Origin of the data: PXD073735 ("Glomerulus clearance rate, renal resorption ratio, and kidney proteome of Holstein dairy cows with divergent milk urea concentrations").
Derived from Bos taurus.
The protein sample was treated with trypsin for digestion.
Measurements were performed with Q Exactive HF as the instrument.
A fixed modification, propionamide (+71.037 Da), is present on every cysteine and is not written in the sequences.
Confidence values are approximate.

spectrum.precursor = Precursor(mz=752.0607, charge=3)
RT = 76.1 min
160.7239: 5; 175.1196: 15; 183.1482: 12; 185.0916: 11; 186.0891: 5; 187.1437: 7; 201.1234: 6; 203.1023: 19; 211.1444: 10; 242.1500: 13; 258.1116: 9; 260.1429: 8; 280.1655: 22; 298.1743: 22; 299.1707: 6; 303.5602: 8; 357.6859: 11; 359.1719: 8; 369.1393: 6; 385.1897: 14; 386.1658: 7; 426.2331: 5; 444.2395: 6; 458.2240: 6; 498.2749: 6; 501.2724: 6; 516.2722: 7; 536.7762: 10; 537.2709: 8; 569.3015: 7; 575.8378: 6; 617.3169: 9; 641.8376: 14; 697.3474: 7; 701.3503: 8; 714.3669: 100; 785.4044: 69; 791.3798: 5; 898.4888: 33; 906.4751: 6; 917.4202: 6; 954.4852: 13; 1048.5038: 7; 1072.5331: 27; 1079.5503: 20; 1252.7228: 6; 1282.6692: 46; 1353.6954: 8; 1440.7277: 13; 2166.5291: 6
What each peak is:
- 175.1196: y1 +R
- 516.2722: y4 +GFH
- 617.3169: y5 +T
- 714.3669: y6 +P
- 357.6859: y6 2+
- 785.4044: y7 +A
- 898.4888: y8 +I
- 1072.5331: y9 +C
- 536.7762: y9 2+
- 1282.6692: y11 +PI
- 641.8376: y11 2+
- 1353.6954: y12 +A
- 1440.7277: y13 +S
- 203.1023: b2 +TT
- 444.2395: b4 +IQ
- 501.2724: b5 +G
- 701.3503: b7 +AE
- 697.3474: y6-NH3
- 185.0916: b2-H2O
- 298.1743: b3-H2O
- 426.2331: b4-H2O
- 954.4852: b10-H2O
- 183.1482: int(PI-CO)
- 186.0891: int(QG)
- 201.1234: int(IS)
- 211.1444: int(PI)
- 242.1500: int(IQ)
- 299.1707: int(IQG)
- 359.1719: int(CIA)
- 385.1897: int(PIC)
- 386.1658: int(QGAE)
- 498.2749: int(PICI)
Proposed peptides:
1. TTIQGAEISAPICIAPTGFHR, 0.99
Modifications: only the fixed ones; Elemental formula: C99H160N28O30S; Calculated mass: 2253.1576 Da; Error: +1.2 ppm; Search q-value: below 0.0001; Protein: 2-Hydroxyacid oxidase 2 (HAO2, Q3ZBW2); Taxon: Bos taurus; Neutral mass: 2253.160 Da; Residues the ladder does not order: I3-Q4, A6-E7, P11-I12, G18-H20